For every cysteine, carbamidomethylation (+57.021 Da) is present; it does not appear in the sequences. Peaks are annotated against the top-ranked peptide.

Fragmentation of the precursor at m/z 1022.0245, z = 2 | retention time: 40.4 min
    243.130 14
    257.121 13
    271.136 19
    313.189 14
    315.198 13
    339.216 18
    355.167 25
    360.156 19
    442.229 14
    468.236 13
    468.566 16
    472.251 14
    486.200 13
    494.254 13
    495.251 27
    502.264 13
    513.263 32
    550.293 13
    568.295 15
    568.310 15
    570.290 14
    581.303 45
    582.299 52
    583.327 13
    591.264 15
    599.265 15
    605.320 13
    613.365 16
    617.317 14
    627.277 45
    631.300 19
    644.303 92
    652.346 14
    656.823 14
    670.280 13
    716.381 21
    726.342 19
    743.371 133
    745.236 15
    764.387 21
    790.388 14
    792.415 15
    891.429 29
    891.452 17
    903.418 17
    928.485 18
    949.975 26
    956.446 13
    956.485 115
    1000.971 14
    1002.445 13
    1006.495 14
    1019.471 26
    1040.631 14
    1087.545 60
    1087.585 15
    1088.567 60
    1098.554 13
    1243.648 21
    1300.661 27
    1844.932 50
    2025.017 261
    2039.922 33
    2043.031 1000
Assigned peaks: y5 (581.303), y7 (891.429), y9 (1087.545), y11 (1243.648), y12 (1300.661), b3 (271.136), b5 (513.263), b6 (644.303), b7 (743.371), b10 (956.485), b5-H2O (495.251), b6-NH3 (627.277), b7-NH3 (726.342), a10 (928.485), prec (2043.031), internal EMV (360.156)
Candidate: QAALEMVGGVPVFYPEAHK - highly likely, 90%
Modified residues: none; Formula: C94H143N23O26S; Matched intensity: 60%; Backbone bonds with an ion: 8 of 18; Organism: Caulobacter vibrioides; Neutral mass: 2042.034 Da; Order taken from the database: Q1-A3, L4-E5, G9-V10, P11-V12, F13-Y14, P15-K19

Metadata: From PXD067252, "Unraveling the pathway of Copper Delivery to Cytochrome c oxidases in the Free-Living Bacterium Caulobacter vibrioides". The sample was prepared from Caulobacter vibrioides NA1000. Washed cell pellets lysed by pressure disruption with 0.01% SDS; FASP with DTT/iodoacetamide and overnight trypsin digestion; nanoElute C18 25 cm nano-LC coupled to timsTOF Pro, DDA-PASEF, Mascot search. Experimental condition: strain: NA1000; material: whole cells. Peptides were produced with trypsin as the protease. Acquired on timsTOF Pro.